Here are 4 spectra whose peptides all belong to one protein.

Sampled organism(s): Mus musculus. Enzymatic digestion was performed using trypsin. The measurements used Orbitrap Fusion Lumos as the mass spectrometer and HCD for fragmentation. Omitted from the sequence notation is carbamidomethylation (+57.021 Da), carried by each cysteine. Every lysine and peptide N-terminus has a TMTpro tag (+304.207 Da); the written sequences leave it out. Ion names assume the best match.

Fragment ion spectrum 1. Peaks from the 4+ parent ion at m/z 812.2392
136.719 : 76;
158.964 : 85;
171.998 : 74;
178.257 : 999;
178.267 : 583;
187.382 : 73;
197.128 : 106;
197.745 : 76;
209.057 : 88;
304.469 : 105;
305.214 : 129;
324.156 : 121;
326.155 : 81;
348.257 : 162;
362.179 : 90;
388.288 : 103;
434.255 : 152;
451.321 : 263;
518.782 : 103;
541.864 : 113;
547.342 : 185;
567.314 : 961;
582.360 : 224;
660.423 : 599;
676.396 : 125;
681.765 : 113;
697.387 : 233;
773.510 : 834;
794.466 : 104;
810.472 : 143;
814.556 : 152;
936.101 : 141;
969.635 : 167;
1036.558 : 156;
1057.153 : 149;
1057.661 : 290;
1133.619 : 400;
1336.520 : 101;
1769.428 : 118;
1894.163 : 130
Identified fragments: 567.314 is y7 2+, 773.510 is b4, 660.423 is b3, 1133.619 is y7, 1057.661 is b13 2+ isotope, 451.321 is y1, 697.387 is y3, 582.360 is y2, 547.342 is b2, 969.635 is b6, 1036.558 is y6, 814.556 is b9 2+, 434.255 is b1, 1057.153 is b13 2+, 810.472 is y4, 936.101 is b11 2+, 305.214 is whole tag, 676.396 is int KDQ, 324.156 is int EPP, 197.128 is int PV, 518.782 is y6 2+
Candidate: ELLLPVLIKDQLEPPEIDMK
Confidence: very strong

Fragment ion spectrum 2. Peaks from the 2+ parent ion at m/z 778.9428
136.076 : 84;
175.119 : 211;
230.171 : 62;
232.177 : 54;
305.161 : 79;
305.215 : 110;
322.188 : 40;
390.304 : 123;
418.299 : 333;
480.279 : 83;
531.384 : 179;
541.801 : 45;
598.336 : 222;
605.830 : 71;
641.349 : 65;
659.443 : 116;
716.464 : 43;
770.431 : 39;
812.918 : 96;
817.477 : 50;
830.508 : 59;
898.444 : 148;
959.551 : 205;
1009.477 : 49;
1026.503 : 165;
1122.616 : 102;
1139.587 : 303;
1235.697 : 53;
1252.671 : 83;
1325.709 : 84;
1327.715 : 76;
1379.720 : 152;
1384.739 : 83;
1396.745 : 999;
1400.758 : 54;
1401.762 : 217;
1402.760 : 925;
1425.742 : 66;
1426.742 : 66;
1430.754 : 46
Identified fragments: 418.299 is b1, 1139.587 is y9, 598.336 is y4, 175.119 is y1, 959.551 is b6, 531.384 is b2, 1026.503 is y8, 898.444 is y7, 390.304 is a1, 659.443 is b3, 305.215 is whole tag, 1122.616 is b7, 136.076 is immonium Y, 305.161 is y2-NH3, 830.508 is b5, 1235.697 is b8, 1009.477 is y8-NH3, 716.464 is b4, 322.188 is y2, 770.431 is precursor-NH3 2+
Candidate: LIQGNEYLFR
Confidence: very strong

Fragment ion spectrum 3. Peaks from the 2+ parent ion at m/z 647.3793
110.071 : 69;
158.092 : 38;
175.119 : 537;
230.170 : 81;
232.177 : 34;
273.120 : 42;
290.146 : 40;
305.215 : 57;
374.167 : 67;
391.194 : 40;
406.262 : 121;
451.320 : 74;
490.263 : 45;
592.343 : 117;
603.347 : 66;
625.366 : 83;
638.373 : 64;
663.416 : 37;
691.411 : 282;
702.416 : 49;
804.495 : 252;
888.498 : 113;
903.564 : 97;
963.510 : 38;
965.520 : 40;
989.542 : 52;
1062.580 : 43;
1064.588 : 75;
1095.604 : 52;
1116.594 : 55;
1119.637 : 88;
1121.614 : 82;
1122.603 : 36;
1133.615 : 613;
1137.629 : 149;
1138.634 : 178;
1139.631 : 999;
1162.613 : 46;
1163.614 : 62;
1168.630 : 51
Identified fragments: 175.119 is y1, 691.411 is b3, 804.495 is b4, 406.262 is b1, 592.343 is b2, 888.498 is y7, 903.564 is b5, 1119.637 is b7, 374.167 is y3-NH3, 603.347 is y5, 638.373 is precursor-H2O 2+, 305.215 is whole tag, 702.416 is y6, 490.263 is y4, 273.120 is y2-NH3, 391.194 is y3, 290.146 is y2, 158.092 is y1-NH3, 663.416 is a3
Candidate: TWVLVTDR
Confidence: very strong

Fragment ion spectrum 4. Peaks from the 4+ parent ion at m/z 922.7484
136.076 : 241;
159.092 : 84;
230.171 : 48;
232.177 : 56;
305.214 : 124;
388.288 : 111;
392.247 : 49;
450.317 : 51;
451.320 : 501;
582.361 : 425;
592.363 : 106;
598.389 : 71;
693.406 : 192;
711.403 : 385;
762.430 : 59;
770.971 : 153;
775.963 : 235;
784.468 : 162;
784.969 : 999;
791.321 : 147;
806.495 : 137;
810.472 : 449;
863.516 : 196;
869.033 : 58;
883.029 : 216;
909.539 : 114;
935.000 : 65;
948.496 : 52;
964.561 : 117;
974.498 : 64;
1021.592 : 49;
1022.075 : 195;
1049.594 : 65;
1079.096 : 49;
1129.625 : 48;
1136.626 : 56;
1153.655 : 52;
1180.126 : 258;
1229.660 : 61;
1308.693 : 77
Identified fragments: 784.969 is b9 2+, 451.320 is y1, 810.472 is y4, 582.361 is y2, 711.403 is y3, 1180.126 is b17 2+, 136.076 is immonium Y, 775.963 is b9-H2O 2+, 883.029 is b11 2+, 863.516 is b6, 1022.075 is b13 2+, 693.406 is b4, 806.495 is b5, 305.214 is whole tag, 964.561 is b12 2+, 909.539 is y5, 592.363 is b3, 159.092 is immonium W, 1308.693 is b20 2+, 1049.594 is b7, 1229.660 is b18 2+, 1136.626 is b8, 1079.096 is b15 2+, 392.247 is b1, 1129.625 is y7
Candidate: SSITLGWSKPVYDGGSDVTGYVVEMK
Confidence: very strong

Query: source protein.
Titin (Ttn, A2ASS6).